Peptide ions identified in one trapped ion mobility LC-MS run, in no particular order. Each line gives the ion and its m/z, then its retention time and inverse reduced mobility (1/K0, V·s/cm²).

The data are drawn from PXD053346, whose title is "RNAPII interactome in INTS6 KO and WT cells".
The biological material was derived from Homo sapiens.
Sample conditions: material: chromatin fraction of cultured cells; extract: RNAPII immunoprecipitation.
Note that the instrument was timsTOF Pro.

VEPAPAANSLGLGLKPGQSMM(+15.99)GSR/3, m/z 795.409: 24.0 min, 1/K0 0.946
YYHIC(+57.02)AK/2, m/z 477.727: 10.5 min, 1/K0 0.807
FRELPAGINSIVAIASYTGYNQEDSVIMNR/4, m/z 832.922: 42.0 min, 1/K0 0.942
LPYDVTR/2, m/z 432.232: 16.2 min, 1/K0 0.793
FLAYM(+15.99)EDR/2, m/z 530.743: 17.2 min, 1/K0 0.833
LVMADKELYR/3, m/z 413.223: 17.5 min, 1/K0 0.745
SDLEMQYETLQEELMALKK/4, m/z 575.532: 39.8 min, 1/K0 0.809
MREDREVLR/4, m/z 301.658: 7.8 min, 1/K0 0.647
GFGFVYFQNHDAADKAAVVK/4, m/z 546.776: 26.7 min, 1/K0 0.841
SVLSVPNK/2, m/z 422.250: 15.2 min, 1/K0 0.751
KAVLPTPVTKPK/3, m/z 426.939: 11.8 min, 1/K0 0.755
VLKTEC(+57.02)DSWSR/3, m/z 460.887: 12.6 min, 1/K0 0.747
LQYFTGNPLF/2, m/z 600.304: 42.0 min, 1/K0 0.874
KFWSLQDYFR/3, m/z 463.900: 33.7 min, 1/K0 0.753
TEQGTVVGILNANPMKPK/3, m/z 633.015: 27.8 min, 1/K0 0.909
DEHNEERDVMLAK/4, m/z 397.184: 12.3 min, 1/K0 0.733
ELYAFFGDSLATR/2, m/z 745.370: 36.3 min, 1/K0 1.006
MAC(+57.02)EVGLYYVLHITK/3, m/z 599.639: 35.9 min, 1/K0 0.885
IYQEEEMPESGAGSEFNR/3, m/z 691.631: 20.4 min, 1/K0 0.937
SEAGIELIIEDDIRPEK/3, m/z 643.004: 34.3 min, 1/K0 0.911
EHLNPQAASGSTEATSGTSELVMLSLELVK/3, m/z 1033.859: 42.6 min, 1/K0 1.187
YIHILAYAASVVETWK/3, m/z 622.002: 42.7 min, 1/K0 0.897
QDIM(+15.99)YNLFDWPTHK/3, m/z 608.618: 33.3 min, 1/K0 0.846
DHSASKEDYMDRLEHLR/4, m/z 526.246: 19.7 min, 1/K0 0.790
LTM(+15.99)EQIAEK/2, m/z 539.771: 10.9 min, 1/K0 0.831
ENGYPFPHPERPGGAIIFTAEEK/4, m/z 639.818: 27.4 min, 1/K0 0.912
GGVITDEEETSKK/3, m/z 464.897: 9.0 min, 1/K0 0.714
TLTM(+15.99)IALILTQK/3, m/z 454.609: 38.0 min, 1/K0 0.751
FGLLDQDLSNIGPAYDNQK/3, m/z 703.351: 35.4 min, 1/K0 0.941
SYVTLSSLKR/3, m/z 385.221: 18.3 min, 1/K0 0.731
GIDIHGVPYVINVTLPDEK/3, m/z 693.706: 36.0 min, 1/K0 0.862
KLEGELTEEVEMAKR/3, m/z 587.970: 19.4 min, 1/K0 0.850
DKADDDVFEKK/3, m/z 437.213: 9.6 min, 1/K0 0.726
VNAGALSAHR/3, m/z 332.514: 8.9 min, 1/K0 0.691
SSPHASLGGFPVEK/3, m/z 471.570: 18.5 min, 1/K0 0.757
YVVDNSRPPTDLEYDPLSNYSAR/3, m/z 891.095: 28.8 min, 1/K0 0.941
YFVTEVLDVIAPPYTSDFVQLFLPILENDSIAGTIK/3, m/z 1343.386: 43.1 min, 1/K0 1.230
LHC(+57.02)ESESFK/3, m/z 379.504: 8.3 min, 1/K0 0.737
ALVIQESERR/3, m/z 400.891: 12.4 min, 1/K0 0.704
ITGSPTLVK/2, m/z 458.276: 14.5 min, 1/K0 0.774
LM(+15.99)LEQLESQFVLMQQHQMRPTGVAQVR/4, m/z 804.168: 36.1 min, 1/K0 0.957
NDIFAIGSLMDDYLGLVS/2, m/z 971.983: 43.0 min, 1/K0 1.153
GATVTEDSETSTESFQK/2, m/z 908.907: 14.3 min, 1/K0 1.051
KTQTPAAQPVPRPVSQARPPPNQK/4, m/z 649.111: 10.4 min, 1/K0 0.937
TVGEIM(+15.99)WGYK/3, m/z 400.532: 28.9 min, 1/K0 0.721
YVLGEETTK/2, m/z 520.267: 14.5 min, 1/K0 0.823
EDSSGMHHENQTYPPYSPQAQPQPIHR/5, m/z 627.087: 14.8 min, 1/K0 0.888